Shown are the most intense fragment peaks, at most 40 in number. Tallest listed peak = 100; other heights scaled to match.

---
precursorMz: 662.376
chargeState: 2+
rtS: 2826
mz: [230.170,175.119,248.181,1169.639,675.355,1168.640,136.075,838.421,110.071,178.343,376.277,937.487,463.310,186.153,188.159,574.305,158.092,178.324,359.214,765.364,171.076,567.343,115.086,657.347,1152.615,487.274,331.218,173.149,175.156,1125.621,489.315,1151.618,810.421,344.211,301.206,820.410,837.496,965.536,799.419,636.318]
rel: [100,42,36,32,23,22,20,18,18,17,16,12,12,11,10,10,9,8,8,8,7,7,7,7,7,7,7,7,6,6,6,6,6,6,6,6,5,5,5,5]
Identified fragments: y1 +R at 175.119; y7 at 837.496; y8 +Q at 965.536; b1 +[TMT6plex]-E at 359.214; b2 +Q at 487.274; b3 +S at 574.305; b4 +T at 675.355; b5 +Y at 838.421; b6 +V at 937.487; y1-NH3 at 158.092; b4-H2O at 657.347; b5-H2O at 820.410; a1 at 331.218; a5 at 810.421; imm(Y) at 136.075; whole tag at 230.170
Assignment: [TMT6plex]-EQSTYVLVR (99%)
PTMs: a TMT 6/10/11-plex tag on the N-terminus
Formula: C56[13C]4H99N14[15N]O18
Theoretical neutral mass: 1322.7397 Da
Taxon: Homo sapiens
Observed mass: 1322.737 Da

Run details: The sample originates from Homo sapiens. The study screens proteins in lower extremity arteries from patients with type 2 diabetes and from non-diabetic controls to find therapeutic targets for diabetic vascular complications. Three diabetic and three control artery samples, obtained at amputation, were labelled with a 6-plex TMT and measured together in repeated injections. Conditions of this sample: material: lower extremity artery. Proteins were digested with trypsin. Spectra from TripleTOF 5600, fragmentation method HCD.